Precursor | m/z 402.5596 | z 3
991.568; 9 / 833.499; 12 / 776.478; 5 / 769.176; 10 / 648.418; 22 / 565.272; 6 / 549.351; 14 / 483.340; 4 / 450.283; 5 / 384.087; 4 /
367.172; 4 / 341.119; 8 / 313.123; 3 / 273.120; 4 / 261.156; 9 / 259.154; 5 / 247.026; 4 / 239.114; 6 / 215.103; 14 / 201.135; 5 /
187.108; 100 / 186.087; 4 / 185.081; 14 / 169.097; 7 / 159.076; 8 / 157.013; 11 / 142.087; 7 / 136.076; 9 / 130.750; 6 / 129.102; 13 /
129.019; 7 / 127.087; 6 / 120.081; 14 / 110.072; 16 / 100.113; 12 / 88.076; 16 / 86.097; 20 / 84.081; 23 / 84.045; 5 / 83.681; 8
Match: DVASGQVVRKF (prob. 0.99)
Mods: none
Chemical formula: C53H88N16O16
Calculated mass: 1204.6564 Da
Error: +0.5 ppm
Backbone bonds with an ion: 6 of 10
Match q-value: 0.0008
Measured neutral mass: 1204.657 Da
Order taken from the database: D1-V2, A3-S4, R9-F11
Labelled peaks:
| m/z | ion |
|---|---|
| 450.283 | y(3) +RKF |
| 549.351 | y(4) +V |
| 648.418 | y(5) +V |
| 776.478 | y(6) +Q |
| 833.499 | y(7) +G |
| 991.568 | y(9) +AS |
| 215.103 | b(2) +DV |
| 187.108 | a(2) |
| 159.076 | internal AS |
| 186.087 | internal GQ |
| 273.120 | internal SGQ |
| 483.340 | internal VVRK |
| 84.045 | Imm-Q-NH3 |
| 84.081 | Imm-K-NH3 |
| 120.081 | Imm-F |

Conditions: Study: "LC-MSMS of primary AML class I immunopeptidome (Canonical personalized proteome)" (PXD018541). The sample comes from Homo sapiens. About 98 million thawed leukemic blasts were snap-frozen. MHC class I peptides were immunopurified and analysed by label-free LC-MS/MS on a Q Exactive HF, mostly in two technical replicates per sample. Sample conditions: material: leukemic blasts; clinical group: acute myeloid leukemia; extract: MHC class I peptides. Digestion enzyme: none used. What were the spectra measured on? Q Exactive HF.